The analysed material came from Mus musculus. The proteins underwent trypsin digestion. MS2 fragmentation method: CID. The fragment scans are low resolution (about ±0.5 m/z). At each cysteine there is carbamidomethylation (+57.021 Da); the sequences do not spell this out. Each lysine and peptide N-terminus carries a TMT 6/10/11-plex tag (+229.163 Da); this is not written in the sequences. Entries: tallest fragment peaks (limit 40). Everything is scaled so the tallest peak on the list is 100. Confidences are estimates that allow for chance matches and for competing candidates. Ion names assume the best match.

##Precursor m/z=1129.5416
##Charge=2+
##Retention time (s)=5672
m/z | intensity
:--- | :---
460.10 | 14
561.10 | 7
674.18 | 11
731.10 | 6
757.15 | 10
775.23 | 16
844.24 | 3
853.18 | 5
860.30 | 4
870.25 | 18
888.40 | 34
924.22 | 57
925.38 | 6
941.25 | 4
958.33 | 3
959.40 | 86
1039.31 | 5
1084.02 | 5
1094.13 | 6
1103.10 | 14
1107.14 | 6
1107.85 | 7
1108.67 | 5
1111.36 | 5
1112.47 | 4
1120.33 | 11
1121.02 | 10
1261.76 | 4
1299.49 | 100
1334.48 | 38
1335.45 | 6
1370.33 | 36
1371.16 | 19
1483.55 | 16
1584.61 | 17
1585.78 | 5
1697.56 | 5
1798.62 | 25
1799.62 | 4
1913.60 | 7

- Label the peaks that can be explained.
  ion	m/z
y10	1299.49
b7	959.40
y7	924.22
b10	1334.48
y11	1370.33
b6	888.40
y15	1798.62
y11 iso1	1371.16
b6-H2O	870.25
y13	1584.61
y12	1483.55
b5	775.23
b2	460.10
precursor-H2O(2+)	1120.33
b4	674.18
b5-H2O	757.15
b3	561.10
y16	1913.60
y7 iso1	925.38
b10 iso1	1335.45
y8	1039.31
y14	1697.56
y13 iso1	1585.78
y6	853.18
a6	860.30
y15 iso1	1799.62
b7-H2O	941.25

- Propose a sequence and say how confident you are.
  {"DDTLTLAPYDACWNAFR": "99%"}